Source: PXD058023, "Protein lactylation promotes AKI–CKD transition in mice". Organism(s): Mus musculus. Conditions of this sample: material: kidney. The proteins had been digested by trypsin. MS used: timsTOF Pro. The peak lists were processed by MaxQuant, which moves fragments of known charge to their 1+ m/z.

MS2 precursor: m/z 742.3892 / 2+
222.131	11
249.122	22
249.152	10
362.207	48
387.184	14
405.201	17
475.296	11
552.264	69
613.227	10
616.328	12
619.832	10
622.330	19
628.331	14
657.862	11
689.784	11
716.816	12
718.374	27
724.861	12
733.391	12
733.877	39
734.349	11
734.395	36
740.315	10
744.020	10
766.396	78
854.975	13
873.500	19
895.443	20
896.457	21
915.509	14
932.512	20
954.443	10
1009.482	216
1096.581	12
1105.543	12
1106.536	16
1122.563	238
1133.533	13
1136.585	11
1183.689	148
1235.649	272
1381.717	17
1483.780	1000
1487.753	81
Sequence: TFILNEK(hib)FEEK (confidence 90%)
Modifications: hydroxyisobutyrylation on K7 | Molecular formula: C69H106N14O22 | Precursor error: +2.2 ppm | Share of listed intensity explained: 41% | Bonds covered: 7 of 10 | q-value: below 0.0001 | Source protein: Small ribosomal subunit protein mS39 (Ptcd3, Q14C51) | Residues: 301-311 | Measured neutral mass: 1482.764 Da
Peak annotations: 405.20 (y(3)) | 552.26 (y(4)) | 766.40 (y(5)) | 895.44 (y(6)) | 1009.48 (y(7)) | 1122.56 (y(8)) | 1235.65 (y(9)) | 249.12 (b(2)) | 362.21 (b(3)) | 475.30 (b(4)) | 718.37 (b(6)) | 932.51 (b(7)) | 387.18 (y(3)-H2O) | 1105.54 (y(8)-NH3) | 733.39 (prec-H2O^2) | 733.88 (prec-NH3^2)